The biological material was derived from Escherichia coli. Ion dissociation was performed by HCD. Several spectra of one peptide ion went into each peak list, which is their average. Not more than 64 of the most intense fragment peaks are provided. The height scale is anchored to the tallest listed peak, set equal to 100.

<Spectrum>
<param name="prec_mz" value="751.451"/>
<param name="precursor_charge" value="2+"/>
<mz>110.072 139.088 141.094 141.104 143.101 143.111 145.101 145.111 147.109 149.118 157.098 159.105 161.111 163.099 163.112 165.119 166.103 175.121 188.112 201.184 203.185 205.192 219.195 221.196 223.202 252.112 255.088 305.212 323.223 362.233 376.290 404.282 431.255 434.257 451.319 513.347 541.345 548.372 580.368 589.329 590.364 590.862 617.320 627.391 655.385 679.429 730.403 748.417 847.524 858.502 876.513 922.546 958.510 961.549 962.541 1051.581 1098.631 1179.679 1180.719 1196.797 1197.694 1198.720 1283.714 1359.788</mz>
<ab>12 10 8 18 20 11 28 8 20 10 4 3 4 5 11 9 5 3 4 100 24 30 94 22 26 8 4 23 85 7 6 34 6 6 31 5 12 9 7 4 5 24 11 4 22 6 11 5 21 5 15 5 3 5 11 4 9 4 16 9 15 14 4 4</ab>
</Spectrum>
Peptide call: (itraq8)-VHNPAVEK(itraq8)
P(correct): 0.99
PTMs: an iTRAQ 8-plex tag on the N-terminus and an iTRAQ 8-plex tag on K8
Elemental formula: C53[13C]14H112N18[15N]2O18
Intensity explained: 21%
Bonds covered: 6 of 7
Species: Escherichia coli
Ions assigned: 404.282 [b1] | 451.319 [y1] | 305.212 [whole tag] | 655.385 [b3] | 847.524 [y5] | 110.072 [immonium H] | 541.345 [b2] | 1098.631 [y7] | 580.368 [y2] | 376.290 [a1] | 679.429 [y3] | 961.549 [y6] | 513.347 [a2] | 922.546 [b6] | 1051.581 [b7] | 627.391 [a3]